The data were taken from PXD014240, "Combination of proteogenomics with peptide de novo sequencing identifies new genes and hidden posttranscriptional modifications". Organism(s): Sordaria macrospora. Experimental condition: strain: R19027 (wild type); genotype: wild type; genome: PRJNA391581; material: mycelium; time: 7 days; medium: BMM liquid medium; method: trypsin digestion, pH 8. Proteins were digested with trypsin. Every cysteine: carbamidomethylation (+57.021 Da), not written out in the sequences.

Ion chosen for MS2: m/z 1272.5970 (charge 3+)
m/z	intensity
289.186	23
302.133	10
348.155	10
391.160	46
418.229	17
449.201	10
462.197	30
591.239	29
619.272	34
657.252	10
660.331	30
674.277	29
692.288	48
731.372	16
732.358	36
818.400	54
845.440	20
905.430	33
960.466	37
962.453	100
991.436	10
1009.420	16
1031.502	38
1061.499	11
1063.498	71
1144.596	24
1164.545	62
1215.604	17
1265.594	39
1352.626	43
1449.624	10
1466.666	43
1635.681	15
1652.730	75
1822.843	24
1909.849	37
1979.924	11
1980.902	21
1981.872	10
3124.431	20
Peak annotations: 962.453 [y10]; 1652.730 [y17]; 1063.498 [y11]; 1164.545 [y12]; 818.400 [y8]; 692.288 [b6]; 391.160 [b3]; 1352.626 [y14]; 1466.666 [y15]; 1265.594 [y13]; 619.272 [int. PGYTAE]; 905.430 [y9]; 660.331 [y6]; 462.197 [b4]; 591.239 [b5]; 674.277 [b6-H2O]; 1822.843 [y19]; 289.186 [y3]; 1980.902 [y21]; 418.229 [y4]; 1009.420 [b9]; 731.372 [y7]; 302.133 [int. AET]; 348.155 [int. FAE]; 449.201 [int. FAET]
Proposed peptide: DQFAETPGYTAEILDAIASGLGENSTTTGSSANQEAAK (almost certain, 99%)
Mods: none
Explained intensity: 75%
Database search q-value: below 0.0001
Organism: Sordaria macrospora
Observed mass: 3814.769 Da
Stretches of unproven order: D1-F3, P7-Y9, T10-I17, A18-S19, G20-L21, G22-E23, N33-Q34, A36-K38